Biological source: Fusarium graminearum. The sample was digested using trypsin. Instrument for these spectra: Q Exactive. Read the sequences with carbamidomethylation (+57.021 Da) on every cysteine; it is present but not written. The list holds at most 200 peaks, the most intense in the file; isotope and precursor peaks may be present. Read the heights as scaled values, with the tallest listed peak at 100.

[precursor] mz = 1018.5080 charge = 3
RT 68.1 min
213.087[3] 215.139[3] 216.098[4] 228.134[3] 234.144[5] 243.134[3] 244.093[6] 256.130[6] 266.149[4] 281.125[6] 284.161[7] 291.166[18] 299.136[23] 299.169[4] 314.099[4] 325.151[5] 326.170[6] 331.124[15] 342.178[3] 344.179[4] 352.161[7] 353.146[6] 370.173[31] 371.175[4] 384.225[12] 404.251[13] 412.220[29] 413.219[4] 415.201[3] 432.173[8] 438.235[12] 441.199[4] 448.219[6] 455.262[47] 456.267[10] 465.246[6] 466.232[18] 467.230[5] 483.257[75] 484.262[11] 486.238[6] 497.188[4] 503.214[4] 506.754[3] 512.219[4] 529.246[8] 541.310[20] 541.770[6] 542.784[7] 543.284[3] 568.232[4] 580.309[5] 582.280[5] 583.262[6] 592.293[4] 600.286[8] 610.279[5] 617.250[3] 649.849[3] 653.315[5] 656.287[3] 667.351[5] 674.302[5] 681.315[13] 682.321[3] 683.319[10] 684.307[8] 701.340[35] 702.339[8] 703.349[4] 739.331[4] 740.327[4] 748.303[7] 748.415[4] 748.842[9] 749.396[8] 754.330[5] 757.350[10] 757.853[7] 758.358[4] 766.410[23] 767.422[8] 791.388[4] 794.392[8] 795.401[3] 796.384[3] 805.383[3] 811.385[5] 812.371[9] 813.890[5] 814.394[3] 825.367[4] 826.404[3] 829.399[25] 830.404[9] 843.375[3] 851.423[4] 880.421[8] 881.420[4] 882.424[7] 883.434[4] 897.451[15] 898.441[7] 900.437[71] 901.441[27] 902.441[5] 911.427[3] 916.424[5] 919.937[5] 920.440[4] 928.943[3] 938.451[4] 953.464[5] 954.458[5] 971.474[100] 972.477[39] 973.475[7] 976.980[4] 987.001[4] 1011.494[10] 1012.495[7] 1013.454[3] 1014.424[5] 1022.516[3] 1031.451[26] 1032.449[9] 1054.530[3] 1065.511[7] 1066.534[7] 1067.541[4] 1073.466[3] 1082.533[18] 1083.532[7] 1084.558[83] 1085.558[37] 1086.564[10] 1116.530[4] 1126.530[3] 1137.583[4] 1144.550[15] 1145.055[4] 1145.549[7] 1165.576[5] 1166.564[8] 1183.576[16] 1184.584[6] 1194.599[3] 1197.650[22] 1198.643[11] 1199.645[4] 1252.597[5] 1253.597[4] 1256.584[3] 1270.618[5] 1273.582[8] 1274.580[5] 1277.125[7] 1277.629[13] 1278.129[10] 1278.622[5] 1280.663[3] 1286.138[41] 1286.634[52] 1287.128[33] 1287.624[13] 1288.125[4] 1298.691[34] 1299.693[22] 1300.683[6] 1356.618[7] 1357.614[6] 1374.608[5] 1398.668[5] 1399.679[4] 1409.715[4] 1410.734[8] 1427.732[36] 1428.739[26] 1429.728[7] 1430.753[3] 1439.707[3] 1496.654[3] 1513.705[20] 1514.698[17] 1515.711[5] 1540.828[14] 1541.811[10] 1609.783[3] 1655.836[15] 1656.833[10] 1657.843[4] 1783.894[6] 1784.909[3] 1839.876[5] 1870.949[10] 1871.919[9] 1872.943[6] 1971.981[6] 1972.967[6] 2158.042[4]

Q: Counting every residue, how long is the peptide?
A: Number of residues: 29.

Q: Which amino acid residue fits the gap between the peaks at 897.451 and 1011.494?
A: The distance between the peaks is 114.043, which fits the residue mass of asparagine (N), 114.043.

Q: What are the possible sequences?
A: APSNLPSVMNATSQDIETLLAAQCHLGSK
Reliability: probable
Other candidates: PASNLPSVMNATSQDIETLLAAQCHLGSK [unlikely]

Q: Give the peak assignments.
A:
215.139 internal TL
216.098 internal SQ
228.134 a3
234.144 y2
243.134 internal IE
244.093 internal QD
256.130 b3
266.149 internal PSV-18
281.125 internal PSN-18
284.161 internal PSV
291.166 y3
299.136 internal PSN
331.124 internal SQD
342.178 a4
352.161 b4-18
353.146 b4-17
370.173 b4
371.175 b4 isotope
384.225 internal LAAQ
404.251 y4
412.220 internal PSNL
413.219 internal PSNL isotope
415.201 y7^2
432.173 internal TSQD
455.262 a5
456.267 a5 isotope
465.246 b5-18
466.232 b5-17
483.257 b5
484.262 b5 isotope
486.238 y9^2
529.246 internal PSVMN
541.310 y5
542.784 y10^2
543.284 y10^2 isotope
580.309 b6
600.286 internal PSVMNA
649.849 y12^2
701.340 y6
702.339 y6 isotope
766.410 b8
811.385 y7-18
812.371 y7-17
829.399 y7
830.404 y7 isotope
880.421 b9-17
881.420 b9-17 isotope
882.424 y8-18
883.434 y8-18 isotope
897.451 b9
900.437 y8
901.441 y8 isotope
902.441 y8 2nd isotope
953.464 y9-18
971.474 y9
972.477 y9 isotope
973.475 y9 2nd isotope
1011.494 b10
1012.495 b10 isotope
1054.530 a11
1065.511 b11-17
1082.533 b11
1083.532 b11 isotope
1084.558 y10
1085.558 y10 isotope
1086.564 y10 2nd isotope
1144.550 y21^2
1145.055 y21^2 isotope
1145.549 y21^2 2nd isotope
1165.576 b12-18
1183.576 b12
1184.584 b12 isotope
1197.650 y11
1198.643 y11 isotope
1199.645 y11 2nd isotope
1252.597 b13-18
1253.597 b13-18 isotope
1270.618 b13
1277.125 y24-18^2
1277.629 y24-17^2
1278.129 y24-17^2 isotope
1278.622 y24-17^2 2nd isotope
1286.138 y24^2
1286.634 y24^2 isotope
1287.128 y24^2 2nd isotope
1287.624 y24^2 3rd isotope
1298.691 y12
1299.693 y12 isotope
1398.668 b14
1399.679 b14 isotope
1409.715 y13-18
1427.732 y13
1428.739 y13 isotope
1513.705 b15
1514.698 b15 isotope
1515.711 b15 2nd isotope
1540.828 y14
1655.836 y15
1656.833 y15 isotope
1657.843 y15 2nd isotope
1783.894 y16
1784.909 y16 isotope
1870.949 y17
1971.981 y18
1972.967 y18 isotope

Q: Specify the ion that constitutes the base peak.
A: That's y9 at m/z 971.474, in other words the last 9 residues (AAQCHLGSK), charge 1+.

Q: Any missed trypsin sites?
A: No.

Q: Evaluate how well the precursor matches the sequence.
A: Calculated m/z: 1018.5059; error: +2.1 ppm.

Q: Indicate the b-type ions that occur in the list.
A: b3, b4, b5, b6, b8, b9, b10, b11, b12, b13, b14 and b15.